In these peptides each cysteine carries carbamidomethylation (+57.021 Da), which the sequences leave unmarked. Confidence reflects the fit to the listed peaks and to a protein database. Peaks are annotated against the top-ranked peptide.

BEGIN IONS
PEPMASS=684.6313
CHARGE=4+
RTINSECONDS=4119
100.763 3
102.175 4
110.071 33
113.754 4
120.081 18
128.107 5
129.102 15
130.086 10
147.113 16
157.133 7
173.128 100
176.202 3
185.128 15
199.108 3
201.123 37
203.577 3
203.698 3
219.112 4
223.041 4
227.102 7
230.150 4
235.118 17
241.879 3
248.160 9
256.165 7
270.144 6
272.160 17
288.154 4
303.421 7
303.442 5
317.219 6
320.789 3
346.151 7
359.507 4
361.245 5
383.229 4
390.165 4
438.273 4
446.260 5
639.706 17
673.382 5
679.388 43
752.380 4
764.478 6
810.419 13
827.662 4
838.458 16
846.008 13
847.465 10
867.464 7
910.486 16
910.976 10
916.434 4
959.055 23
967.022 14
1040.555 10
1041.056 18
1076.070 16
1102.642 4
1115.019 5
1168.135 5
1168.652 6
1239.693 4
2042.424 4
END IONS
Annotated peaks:
* 173.128 = a2
* 201.123 = b2
* 110.071 = imm H
* 1041.056 = y19^2 13C
* 120.081 = imm F
* 272.160 = internal SIA
* 910.486 = y17^2
* 147.113 = y1
* 1076.070 = y20^2
* 129.102 = y1-H2O
* 185.128 = internal IA
* 967.022 = y18^2
* 810.419 = y15^2
* 130.086 = y1-NH3
* 1040.555 = y19^2
* 157.133 = internal IA-CO
* 256.165 = internal ALA
* 317.219 = y3
* 270.144 = b3-H2O
* 446.260 = y4
* 1168.135 = y22^2
* 1102.642 = y10
* 383.229 = b4-H2O
* 1239.693 = y11
* 219.112 = internal AF
* 288.154 = b3
Best hit: SISIALAFLSLGAHDHTVTEILEGLK - 99%
PTMs: none
Precursor error: +2.0 ppm
Intensity explained: 58%
Backbone bonds with an ion: 13 of 25
Measured neutral mass: 2734.496 Da
Cleavage: one end was not made by the enzyme
Stretches of unproven order: S1-I2, A5-L6, S10-L11, G12-D15, T17-L22, G24-L25

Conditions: Digestion was done with trypsin. Instrument of acquisition: Q Exactive HF-X.